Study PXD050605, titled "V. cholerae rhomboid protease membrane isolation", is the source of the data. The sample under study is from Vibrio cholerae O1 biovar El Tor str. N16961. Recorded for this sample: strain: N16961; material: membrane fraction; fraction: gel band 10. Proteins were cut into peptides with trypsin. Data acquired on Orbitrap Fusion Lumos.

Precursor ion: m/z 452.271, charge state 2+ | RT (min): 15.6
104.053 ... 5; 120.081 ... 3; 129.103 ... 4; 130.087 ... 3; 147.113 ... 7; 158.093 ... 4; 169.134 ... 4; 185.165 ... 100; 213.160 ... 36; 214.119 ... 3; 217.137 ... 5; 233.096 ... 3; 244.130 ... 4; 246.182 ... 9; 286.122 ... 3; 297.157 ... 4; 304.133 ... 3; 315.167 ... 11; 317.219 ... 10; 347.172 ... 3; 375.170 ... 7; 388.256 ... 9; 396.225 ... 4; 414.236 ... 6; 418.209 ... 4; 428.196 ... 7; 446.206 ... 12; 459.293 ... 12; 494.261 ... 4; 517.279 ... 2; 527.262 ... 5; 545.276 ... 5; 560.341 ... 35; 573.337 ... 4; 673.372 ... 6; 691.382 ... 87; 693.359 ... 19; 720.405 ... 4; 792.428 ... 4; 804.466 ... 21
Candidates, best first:
#1 VLMTAAAVK 0.99
Modified residues: none
Chemical formula: C40H74N10O11S
Calculated monoisotopic mass: 902.5259 Da
Intensity explained: 79%
Bond coverage: 8 of 8
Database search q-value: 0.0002
Organism: Vibrio cholerae
Precursor neutral mass: 902.527 Da
Order taken from the database: none
Identified fragments: y1 +K = 147.113, y2 +V = 246.182, y3 +A = 317.219, y4 +A = 388.256, y5 +A = 459.293, y6 +T = 560.341, y7 +M = 691.382, y8 +L = 804.466, b2 +VL = 213.160, y1-H2O = 129.103, y1-NH3 = 130.087, y7-H2O = 673.372, a2 = 185.165, int. AAA = 214.119, int. MT = 233.096, int. TAA = 244.130, int. MTA-H2O = 286.122, int. MTA = 304.133, int. TAAA = 315.167, int. MTAA = 375.170, immonium M = 104.053